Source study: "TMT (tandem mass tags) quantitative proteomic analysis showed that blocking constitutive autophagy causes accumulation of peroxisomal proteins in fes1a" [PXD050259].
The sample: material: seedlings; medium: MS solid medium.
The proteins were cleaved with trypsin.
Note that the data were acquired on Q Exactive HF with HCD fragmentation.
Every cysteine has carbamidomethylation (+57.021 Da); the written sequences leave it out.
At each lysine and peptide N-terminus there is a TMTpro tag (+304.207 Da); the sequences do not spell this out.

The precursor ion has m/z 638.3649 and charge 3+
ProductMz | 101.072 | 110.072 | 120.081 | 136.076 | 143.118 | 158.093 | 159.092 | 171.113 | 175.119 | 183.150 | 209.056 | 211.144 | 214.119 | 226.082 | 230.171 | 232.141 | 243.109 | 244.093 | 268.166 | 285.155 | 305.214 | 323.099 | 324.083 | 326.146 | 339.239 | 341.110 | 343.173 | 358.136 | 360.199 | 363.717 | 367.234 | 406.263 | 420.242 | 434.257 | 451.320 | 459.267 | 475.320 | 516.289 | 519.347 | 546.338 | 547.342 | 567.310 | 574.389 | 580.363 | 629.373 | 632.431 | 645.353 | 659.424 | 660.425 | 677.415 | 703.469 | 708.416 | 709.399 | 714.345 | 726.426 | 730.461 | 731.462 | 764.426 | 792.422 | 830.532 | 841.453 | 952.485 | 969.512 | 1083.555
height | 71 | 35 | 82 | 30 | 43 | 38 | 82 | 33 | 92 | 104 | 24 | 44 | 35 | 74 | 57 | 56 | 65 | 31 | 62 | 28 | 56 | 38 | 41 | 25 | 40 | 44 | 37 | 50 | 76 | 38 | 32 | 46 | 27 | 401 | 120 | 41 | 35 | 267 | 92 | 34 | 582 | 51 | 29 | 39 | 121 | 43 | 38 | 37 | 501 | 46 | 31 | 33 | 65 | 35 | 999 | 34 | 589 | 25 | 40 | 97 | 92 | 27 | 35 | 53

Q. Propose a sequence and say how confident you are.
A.
1. EIIAVNQDPLGVQGR: 0.99

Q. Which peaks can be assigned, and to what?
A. 101.072 imm. Q, 143.118 internal-AV-CO, 158.093 y1-NH3, 171.113 internal-AV, 175.119 y1, 183.150 internal-PL-CO, 211.144 internal-PL, 214.119 internal-VN, 232.141 y2, 243.109 internal-NQ, 244.093 internal-QD, 268.166 internal-PLG, 285.155 internal-AVN, 305.214 cleaved tag, 343.173 y3-NH3, 358.136 internal-NQD, 360.199 y3, 363.717 y7^2, 367.234 internal-PLGV, 406.263 a1, 434.257 b1, 459.267 y4, 516.289 y5, 519.347 a2, 547.342 b2, 629.373 y6, 632.431 a3, 660.425 b3, 703.469 a4, 709.399 y7-NH3, 726.426 y7, 731.462 b4, 830.532 b5, 841.453 y8, 952.485 y9-NH3, 969.512 y9, 1083.555 y10

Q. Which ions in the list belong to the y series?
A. y1, y2, y3, y4, y5, y6, y7, y8, y9 and y10.